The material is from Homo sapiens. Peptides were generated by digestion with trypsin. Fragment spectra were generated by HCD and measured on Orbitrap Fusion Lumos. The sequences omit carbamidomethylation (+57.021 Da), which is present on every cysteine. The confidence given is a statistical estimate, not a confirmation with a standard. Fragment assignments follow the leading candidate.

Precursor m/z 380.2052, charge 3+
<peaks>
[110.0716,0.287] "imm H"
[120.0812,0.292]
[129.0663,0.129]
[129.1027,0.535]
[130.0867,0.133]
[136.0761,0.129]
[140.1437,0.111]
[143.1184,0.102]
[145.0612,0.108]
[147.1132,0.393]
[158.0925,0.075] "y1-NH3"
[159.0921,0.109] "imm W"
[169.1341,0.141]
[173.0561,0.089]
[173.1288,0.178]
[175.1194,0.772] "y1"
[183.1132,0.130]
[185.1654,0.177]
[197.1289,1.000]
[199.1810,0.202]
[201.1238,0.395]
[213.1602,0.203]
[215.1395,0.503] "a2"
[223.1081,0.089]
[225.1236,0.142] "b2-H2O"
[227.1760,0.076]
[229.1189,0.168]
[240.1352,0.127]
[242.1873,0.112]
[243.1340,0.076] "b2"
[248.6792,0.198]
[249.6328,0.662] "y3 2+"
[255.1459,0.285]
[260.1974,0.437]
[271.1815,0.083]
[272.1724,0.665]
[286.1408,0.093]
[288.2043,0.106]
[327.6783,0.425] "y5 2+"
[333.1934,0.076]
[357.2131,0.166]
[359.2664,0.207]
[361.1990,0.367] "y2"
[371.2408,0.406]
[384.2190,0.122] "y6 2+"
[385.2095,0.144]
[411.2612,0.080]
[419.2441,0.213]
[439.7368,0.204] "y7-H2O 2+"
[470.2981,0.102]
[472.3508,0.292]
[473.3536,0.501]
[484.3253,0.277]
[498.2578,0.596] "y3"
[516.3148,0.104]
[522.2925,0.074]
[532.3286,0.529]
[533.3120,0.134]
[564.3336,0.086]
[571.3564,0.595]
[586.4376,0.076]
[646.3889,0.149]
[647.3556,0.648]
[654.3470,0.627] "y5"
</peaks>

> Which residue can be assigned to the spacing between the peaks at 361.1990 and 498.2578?
With a residue mass of 137.0589, histidine (H) matches the gap of 137.0588.

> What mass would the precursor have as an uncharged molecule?
It comes to 1137.594 Da, via (m/z − 1.00728) × 3.

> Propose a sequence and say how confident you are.
#1 ELEIGVHWR (99%)

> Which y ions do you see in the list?
y1, y2, y3, y5 and y6.

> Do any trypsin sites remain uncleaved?
None were missed.

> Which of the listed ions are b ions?
b2.